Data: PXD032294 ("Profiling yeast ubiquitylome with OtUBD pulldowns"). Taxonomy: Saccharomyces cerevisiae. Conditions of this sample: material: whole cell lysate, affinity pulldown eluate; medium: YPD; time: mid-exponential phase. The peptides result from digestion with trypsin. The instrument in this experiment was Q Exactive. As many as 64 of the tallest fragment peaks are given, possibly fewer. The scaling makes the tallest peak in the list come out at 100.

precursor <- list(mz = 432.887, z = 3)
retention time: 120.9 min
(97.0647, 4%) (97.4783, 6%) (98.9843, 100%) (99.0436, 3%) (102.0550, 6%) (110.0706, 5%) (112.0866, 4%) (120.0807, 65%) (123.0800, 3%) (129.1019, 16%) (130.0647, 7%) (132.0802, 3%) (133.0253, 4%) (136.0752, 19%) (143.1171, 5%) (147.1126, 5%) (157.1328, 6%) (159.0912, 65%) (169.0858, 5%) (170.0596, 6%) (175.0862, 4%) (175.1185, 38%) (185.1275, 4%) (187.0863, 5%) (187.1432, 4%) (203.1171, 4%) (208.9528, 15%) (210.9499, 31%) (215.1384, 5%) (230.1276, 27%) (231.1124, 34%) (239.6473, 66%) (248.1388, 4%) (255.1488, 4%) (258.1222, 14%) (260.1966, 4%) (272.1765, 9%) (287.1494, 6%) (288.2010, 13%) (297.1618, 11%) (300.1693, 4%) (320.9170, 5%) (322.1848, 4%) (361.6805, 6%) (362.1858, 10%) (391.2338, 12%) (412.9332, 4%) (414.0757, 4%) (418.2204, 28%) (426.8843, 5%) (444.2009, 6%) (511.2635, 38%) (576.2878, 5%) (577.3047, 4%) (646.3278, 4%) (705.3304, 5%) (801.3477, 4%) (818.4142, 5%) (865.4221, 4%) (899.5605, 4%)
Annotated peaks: 175.1185 is y(1), 239.6473 is y(3)^2, 297.1618 is y(4)^2, 361.6805 is y(5)^2, 418.2204 is y(6)^2, 511.2635 is y(7)^2, 576.2878 is y(4)-NH3, 705.3304 is y(5)-NH3, 818.4142 is y(6)-NH3, 258.1222 is b(2)-H2O, 444.2009 is b(3)-H2O, 801.3477 is b(6)-H2O, 248.1388 is a(2), 426.8843 is prec-H2O^3, 272.1765 is int(WL-CO), 300.1693 is int(WL), 102.0550 is immonium E, 112.0866 is immonium R-NH3, 120.0807 is immonium F, 159.0912 is immonium W
Proposed peptide: QFWLEDFRR (very strong)
PTMs: none
Elemental formula: C61H85N17O15
Calculated monoisotopic mass: 1295.6411 Da
Intensity explained: 48%
Bond coverage: 6 of 8
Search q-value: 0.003
Protein: Heme-binding protein HMX1 (HMX1, P32339)
Protein's organism: Saccharomyces cerevisiae
Observed mass: 1295.639 Da
Order taken from the database: Q1-F2, F7-R8